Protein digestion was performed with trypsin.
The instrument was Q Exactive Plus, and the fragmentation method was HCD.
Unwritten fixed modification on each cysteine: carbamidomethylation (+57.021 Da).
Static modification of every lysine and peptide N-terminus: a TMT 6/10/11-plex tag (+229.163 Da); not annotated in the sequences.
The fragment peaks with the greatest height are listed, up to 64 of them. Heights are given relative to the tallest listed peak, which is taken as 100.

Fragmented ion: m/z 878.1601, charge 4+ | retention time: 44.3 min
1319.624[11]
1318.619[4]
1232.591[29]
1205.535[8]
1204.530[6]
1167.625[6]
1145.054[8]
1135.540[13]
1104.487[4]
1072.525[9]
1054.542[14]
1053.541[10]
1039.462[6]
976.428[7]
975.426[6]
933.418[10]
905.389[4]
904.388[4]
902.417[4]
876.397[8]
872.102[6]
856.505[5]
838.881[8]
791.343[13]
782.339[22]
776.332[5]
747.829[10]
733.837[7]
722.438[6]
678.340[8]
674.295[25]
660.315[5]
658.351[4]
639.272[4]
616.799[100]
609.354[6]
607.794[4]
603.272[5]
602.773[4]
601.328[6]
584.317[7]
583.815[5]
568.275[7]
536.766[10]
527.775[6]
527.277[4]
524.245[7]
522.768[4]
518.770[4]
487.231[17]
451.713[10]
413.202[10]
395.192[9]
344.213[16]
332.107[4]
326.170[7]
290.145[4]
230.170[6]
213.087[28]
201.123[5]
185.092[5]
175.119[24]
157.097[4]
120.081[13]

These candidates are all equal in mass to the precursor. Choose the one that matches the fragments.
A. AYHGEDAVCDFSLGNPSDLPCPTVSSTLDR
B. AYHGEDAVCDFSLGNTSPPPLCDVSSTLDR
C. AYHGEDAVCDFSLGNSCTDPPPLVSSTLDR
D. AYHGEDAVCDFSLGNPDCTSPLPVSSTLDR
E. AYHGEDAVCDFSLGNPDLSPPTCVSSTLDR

Answer: E, AYHGEDAVCDFSLGNPDLSPPTCVSSTLDR.

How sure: 99%
Fragment annotation: y11^2 616.799, y11 1232.591, internal-PD 213.087, b10^2 674.295, y1 175.119, b12-H2O^2 782.339, b7^2 487.231, b12^2 791.343, F immonium 120.081, y10 1135.540, y12 1319.624, internal-PDLS 413.202, b15^2 933.418, b11^2 747.829, b6^2 451.713, b8^2 536.766, b8 1072.525, b14^2 876.397, y6 678.340, b13-H2O^2 838.881, y10^2 568.275, internal-PDL 326.170, tag ion 230.170, b3 601.328, b17^2 1039.462, y12^2 660.315, internal-SL 201.123, internal-SP 185.092, b6 902.417, b4 658.351, y11-H2O^2 607.794, internal-SP-CO 157.097, y2 290.145
Apparently also in the isolation window: NPPAIDTDIFLTQAQHDAYDR [z=3] - y4 524.245, b4 609.354, y5 639.272, b5 722.438, y6 776.332, y7 904.388, y8 975.426, b8 1053.541, y10 1204.530